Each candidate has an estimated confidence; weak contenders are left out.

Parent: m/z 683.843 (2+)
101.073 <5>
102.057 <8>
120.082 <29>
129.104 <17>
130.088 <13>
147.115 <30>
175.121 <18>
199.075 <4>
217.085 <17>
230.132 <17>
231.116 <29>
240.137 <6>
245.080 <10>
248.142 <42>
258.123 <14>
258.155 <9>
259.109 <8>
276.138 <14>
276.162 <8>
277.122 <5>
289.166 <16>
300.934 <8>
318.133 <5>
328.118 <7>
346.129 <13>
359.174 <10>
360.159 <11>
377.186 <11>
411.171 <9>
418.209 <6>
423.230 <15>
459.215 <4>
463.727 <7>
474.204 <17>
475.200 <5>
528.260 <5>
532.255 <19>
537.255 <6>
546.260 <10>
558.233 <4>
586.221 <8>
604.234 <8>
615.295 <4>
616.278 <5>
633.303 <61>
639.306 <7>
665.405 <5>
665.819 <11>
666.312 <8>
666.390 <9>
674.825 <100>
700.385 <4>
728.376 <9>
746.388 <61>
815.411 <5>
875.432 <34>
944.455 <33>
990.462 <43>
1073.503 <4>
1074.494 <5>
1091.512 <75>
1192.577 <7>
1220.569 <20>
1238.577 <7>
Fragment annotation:
- b8, 944.455
- y1, 147.115
- Imm-F, 120.082
- b10, 1220.569
- y1-H2O, 129.104
- y3, 423.230
- y1-NH3, 130.088
- b6, 728.376
- y2, 276.162
- Imm-E, 102.057
- y5, 639.306
- b8-H2O^2, 463.727
- a10, 1192.577
- b9-H2O^2, 537.255
- b9-NH3, 1074.494
- b4, 528.260
- a1, 101.073
- b7, 815.411
- b5, 615.295
- a6, 700.385
Rank 1: QRNESLSEFEK
Reliability: 0.99
Chemical formula: C57H91N17O22; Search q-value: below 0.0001; Protein match: GatB/YqeY domain-containing protein (C122C_0576, A0A9Q3SWI0); Taxon: Leuconostoc gasicomitatum; Precursor neutral mass: 1365.671 Da; Order not shown by the fragments: Q1-E4

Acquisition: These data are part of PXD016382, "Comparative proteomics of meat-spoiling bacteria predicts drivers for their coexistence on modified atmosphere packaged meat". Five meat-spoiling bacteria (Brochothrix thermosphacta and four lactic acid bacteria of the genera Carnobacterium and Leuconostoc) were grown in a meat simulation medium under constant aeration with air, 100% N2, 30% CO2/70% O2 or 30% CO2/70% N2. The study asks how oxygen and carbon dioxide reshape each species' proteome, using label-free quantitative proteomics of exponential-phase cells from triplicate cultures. The sample: material: bacterial cells; medium: meat simulation medium; time: exponential growth phase. Proteolytic enzyme: trypsin. Acquisition: HCD on Q Exactive HF-X.